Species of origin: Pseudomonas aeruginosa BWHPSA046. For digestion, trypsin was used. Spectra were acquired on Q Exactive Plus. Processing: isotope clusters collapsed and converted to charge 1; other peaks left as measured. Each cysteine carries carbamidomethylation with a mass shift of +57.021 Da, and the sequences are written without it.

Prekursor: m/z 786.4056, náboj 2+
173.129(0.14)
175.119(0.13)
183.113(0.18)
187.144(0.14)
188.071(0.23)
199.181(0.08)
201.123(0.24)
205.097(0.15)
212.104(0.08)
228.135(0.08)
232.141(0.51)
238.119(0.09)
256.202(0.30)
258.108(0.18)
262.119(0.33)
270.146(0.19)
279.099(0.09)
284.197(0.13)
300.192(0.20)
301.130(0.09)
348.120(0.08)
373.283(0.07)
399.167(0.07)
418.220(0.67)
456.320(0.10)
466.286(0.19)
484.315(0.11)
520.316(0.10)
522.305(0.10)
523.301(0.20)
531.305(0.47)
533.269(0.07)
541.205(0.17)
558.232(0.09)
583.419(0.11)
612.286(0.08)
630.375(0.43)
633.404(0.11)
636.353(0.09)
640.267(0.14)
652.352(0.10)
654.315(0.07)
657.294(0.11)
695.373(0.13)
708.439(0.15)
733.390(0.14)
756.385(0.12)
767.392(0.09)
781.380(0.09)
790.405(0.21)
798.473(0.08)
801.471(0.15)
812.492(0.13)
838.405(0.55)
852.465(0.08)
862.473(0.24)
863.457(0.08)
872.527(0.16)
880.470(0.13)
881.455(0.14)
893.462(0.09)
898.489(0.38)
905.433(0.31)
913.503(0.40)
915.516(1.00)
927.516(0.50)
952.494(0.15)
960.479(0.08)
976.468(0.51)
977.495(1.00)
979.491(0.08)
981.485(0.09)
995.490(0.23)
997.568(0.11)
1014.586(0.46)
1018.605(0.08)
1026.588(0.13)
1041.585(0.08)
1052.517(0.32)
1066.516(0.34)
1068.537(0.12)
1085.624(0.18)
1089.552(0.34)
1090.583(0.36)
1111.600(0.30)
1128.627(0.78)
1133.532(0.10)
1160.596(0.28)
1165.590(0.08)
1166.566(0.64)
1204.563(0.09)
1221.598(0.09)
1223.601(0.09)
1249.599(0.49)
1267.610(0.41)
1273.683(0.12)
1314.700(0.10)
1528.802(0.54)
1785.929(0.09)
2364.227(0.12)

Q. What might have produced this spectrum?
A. GAEWNVNK[Carbamyl]VIWGR
Confidence: 0.90

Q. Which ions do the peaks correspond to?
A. 175.119 (y1) | 232.141 (y2) | 258.108 (b3) | 418.220 (y3) | 531.305 (y4) | 541.205 (b5-NH3) | 558.232 (b5) | 630.375 (y5) | 640.267 (b6-NH3) | 657.294 (b6) | 801.471 (y6) | 898.489 (y7-NH3) | 915.516 (y7) | 1014.586 (y8) | 1111.600 (y9-NH3) | 1128.627 (y9) | 1314.700 (y10)

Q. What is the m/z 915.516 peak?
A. The ion y7 accounts for m/z 915.516: the last 7 residues (NKVIWGR), charge 1+.